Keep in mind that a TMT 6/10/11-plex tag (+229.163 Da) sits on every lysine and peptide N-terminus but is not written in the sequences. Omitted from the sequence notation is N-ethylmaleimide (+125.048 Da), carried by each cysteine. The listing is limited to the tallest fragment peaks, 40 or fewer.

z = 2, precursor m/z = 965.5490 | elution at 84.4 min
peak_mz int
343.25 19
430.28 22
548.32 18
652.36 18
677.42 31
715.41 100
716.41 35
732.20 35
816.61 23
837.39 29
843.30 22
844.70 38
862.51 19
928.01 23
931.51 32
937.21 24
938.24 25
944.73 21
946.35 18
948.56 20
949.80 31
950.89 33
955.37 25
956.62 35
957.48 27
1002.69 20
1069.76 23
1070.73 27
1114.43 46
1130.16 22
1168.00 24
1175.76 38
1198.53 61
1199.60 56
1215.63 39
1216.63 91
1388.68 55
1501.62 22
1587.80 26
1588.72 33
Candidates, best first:
* LSLGDQILEVNGSSLR (confidence 0.90)
Modified residues: only the fixed ones
Calculated monoisotopic mass: 1929.0734 Da
Cleavages seen: 6 of 15
Protein match: Ras-associating and dilute domain-containing protein (Radil, Q69Z89)
Fragment matches:
  343.25 b1
  430.28 b2
  715.41 b5
  716.41 b5 M+1
  732.20 y7
  843.30 b6
  1069.76 b8
  1198.53 b9
  1199.60 b9 M+1
  1215.63 y11
  1587.80 y15

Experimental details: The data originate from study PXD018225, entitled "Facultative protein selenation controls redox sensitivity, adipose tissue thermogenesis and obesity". The sample was sourced from Mus musculus. The protease used was trypsin. Recorded with CID fragmentation (instrument: LTQ Orbitrap Velos). Fragment masses are of low resolution, good to about 0.5 m/z.